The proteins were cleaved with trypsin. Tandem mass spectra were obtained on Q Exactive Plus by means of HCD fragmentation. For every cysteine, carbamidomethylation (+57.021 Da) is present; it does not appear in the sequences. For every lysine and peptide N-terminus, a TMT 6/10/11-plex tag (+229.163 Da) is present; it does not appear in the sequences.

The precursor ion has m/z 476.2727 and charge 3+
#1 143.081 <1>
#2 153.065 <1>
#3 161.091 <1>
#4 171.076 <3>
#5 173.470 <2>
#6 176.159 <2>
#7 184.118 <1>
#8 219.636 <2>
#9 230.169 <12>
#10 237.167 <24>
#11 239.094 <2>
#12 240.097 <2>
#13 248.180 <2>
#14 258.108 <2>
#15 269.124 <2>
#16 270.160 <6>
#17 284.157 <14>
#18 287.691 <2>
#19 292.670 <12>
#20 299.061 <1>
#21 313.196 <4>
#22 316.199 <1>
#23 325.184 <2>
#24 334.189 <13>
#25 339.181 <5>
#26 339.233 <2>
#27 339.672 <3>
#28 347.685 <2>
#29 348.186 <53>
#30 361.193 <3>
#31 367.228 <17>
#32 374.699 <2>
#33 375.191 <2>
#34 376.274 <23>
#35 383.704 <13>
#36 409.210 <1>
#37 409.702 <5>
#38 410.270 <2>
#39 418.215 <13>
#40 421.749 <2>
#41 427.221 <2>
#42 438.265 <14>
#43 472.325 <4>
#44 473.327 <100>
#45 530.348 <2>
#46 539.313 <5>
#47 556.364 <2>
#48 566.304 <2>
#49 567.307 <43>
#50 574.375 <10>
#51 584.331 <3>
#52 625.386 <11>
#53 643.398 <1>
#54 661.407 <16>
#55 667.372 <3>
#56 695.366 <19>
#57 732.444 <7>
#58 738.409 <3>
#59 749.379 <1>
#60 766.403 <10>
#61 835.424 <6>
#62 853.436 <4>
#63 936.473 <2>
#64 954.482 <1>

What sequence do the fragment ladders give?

The 3+ precursor at m/z 476.2727 corresponds to a neutral mass of 1425.796 Da.

Start at 19.018 (water plus a proton) and follow the y series from the C-terminus:
y1 376.274: +357.256 = K(+229.16)
y2 473.327: +97.053 = P
y3 574.375: +101.048 = T
y4 661.407: +87.032 = S
y5 732.444: +71.037 = A
From the final y ion to the full peptide (MH+): 694.36 = an unassigned stretch

Starting from a proton (1.007), the b series reads from the N-terminus:
b1 367.228: +366.221 = H with the terminal +229.16
b2 438.265: +71.037 = A
b3 567.307: +129.042 = E
b4 695.366: +128.059 = Q
b5 766.403: +71.037 = A
b6 853.436: +87.033 = S
b7 954.482: +101.046 = T
Whole peptide (MH+, less water) minus the last b ion: 454.31 = a mass that would fit K(+229.16) + P

The matched peptide is HAEQASTPK, calculated mass 1425.798 Da.

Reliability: 99%
Fragment ions:
473.327,y2
348.186,b4^2
567.307,b3
237.167,y2^2
376.274,y1
695.366,b4
367.228,b1
661.407,y4
438.265,b2
284.157,b3^2
383.704,b5^2
418.215,b6-18^2
230.169,tag ion
574.375,y3
766.403,b5
732.444,y5
835.424,b6-18
539.313,a3
339.181,b4-18^2
853.436,b6
339.672,b4-17^2
667.372,a4
738.409,a5
375.191,b5-17^2
339.233,a1
219.636,b2^2
556.364,y3-18
427.221,b6^2
287.691,y3^2
936.473,b7-18
374.699,b5-18^2
421.749,y6-18^2
240.097,int(EQ-18)
258.108,int(EQ)
410.270,a2
749.379,b5-17
643.398,y4-18
954.482,b7
184.118,b1^2